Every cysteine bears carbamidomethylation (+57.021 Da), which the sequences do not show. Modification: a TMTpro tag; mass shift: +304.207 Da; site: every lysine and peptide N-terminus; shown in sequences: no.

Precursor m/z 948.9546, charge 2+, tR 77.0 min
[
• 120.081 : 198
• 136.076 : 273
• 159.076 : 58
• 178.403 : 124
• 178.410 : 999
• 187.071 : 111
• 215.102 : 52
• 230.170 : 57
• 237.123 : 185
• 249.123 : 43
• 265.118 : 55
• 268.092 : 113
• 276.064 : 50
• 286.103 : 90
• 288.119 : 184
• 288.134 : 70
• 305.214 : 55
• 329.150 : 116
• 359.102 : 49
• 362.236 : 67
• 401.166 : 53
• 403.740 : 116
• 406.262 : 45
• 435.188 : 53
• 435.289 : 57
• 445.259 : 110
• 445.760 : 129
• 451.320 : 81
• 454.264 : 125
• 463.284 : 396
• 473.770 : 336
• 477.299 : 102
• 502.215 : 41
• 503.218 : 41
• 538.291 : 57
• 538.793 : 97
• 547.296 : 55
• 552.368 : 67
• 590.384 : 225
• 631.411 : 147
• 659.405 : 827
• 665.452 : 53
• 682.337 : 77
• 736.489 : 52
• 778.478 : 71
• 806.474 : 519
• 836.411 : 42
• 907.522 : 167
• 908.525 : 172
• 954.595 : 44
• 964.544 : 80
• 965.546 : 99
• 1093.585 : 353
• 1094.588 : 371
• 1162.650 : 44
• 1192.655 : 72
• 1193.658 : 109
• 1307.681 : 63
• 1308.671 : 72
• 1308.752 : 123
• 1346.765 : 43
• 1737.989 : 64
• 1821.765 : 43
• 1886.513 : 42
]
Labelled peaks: y2 +YF (329.150), b1 +G (362.236), b2 +T (463.284), b4 +PV (659.405), b5 +F (806.474), b6 +T (907.522), b7 +G (964.544), b8 +E (1093.585), b9 +V (1192.655), b10 +D (1307.681), a2 (435.289), a4 (631.411), a5 (778.478), int(TGE) (288.119), int(GEVD) (401.166), int(FTGE) (435.188), F immonium (120.081), Y immonium (136.076), tag ion (305.214), b6 13C (908.525), b8 13C (1094.588)
Leading candidate: GTPVFTGEVDCTYF, 0.99
Molecular formula: C80[13C]7H126N16[15N]2O27S
Calculated mass: 1895.8936 Da
Mass error: +0.5 ppm
Intensity explained: 48%
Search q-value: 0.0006
Source protein: Cation-independent mannose-6-phosphate receptor (IGF2R, P11717)
Residues: 444-457
Taxon: Homo sapiens
Termini: one end was not made by the enzyme
Order taken from the database: P3-V4, C11-T12, Y13-F14

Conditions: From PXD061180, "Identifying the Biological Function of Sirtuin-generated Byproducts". The biological material was derived from Homo sapiens. Recorded for this sample: strain: HCT116; material: cell lysate; extract: soluble fraction after 48-58 °C heat gradient; multiplexed treatments: water control, O-acetyl-ADP-ribose, ADP-ribose, nicotinamide, NAD, AMP (1 mM each). Proteins were subjected to digestion with trypsin. Fragmentation was carried out by HCD, with Orbitrap Fusion Lumos as the instrument.